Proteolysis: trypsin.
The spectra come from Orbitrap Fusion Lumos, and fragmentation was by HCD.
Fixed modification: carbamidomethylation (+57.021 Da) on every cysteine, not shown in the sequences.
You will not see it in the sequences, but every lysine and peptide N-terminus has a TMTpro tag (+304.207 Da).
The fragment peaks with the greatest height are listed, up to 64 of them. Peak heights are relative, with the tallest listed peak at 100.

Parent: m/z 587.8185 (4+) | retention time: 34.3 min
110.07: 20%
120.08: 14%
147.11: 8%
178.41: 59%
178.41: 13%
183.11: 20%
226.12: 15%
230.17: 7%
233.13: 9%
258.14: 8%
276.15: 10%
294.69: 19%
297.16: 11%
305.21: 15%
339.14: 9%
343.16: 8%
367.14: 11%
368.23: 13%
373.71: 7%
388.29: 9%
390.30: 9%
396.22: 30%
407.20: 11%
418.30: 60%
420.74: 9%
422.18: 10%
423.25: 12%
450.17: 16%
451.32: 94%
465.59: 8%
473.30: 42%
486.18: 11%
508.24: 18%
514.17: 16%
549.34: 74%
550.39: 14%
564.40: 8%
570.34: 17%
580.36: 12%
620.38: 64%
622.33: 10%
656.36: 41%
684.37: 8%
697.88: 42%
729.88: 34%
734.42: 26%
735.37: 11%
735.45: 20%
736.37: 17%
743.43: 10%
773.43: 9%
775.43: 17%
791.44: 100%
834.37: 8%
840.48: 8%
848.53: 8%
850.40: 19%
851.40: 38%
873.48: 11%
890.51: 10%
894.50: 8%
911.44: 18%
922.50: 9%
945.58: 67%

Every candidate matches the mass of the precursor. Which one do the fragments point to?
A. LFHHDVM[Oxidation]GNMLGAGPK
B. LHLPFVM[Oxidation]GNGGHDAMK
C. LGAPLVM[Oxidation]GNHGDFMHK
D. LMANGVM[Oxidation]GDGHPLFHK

Answer D: LMANGVM[Oxidation]GDGHPLFHK. Matched b and y ions: 3 for A, 2 for B, 4 for C and 16 for D.

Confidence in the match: almost certain, 99%
Fragment ions: 110.07 (H immonium), 120.08 (F immonium), 294.69 (y2^2), 305.21 (intact tag), 367.14 (GDGH internal), 368.23 (y3^2), 390.30 (a1), 418.30 (b1), 451.32 (y1), 473.30 (y5^2), 549.34 (b2), 570.34 (y7^2), 620.38 (b3), 656.36 (y9^2), 697.88 (y10-CH4SO^2), 729.88 (y10^2), 734.42 (b4), 735.45 (y3), 773.43 (b5-H2O), 791.44 (b5), 848.53 (y4), 873.48 (b6-NH3), 890.51 (b6), 945.58 (y5)